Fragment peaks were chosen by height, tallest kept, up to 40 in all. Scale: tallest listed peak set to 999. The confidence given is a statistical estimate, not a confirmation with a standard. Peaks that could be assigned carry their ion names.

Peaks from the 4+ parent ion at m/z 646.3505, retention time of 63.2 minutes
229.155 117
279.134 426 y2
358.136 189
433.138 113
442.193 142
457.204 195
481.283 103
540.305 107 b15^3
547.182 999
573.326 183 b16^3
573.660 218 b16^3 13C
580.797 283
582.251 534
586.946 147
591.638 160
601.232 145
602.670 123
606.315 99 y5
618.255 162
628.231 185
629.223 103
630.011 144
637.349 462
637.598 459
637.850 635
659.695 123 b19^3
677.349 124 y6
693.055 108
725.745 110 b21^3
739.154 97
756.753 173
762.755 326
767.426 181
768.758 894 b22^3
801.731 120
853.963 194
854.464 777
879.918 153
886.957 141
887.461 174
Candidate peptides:
#1 GKKSKLGFTVYPSPQVSTAVVEPY [fairly confident, 90%]
Formula: C120H188N28O35
Share of listed intensity explained: 23%
Bonds covered: 6 of 23
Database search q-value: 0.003
Precursor neutral mass: 2581.373 Da

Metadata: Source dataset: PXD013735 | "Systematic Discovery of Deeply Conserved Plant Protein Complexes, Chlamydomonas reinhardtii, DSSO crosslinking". Species sampled: Chlamydomonas reinhardtii. Experimental condition: run type: fraction series; strain: UTEX 90; material: whole-cell native extract; treatment: DSSO crosslinking (0.5 mM, 1 hour); extract: size exclusion chromatography fraction of native extract; fraction: SEC fraction 16. Protein cleavage by chymotrypsin. Acquisition details: instrument Orbitrap Fusion Lumos, fragmentation CID.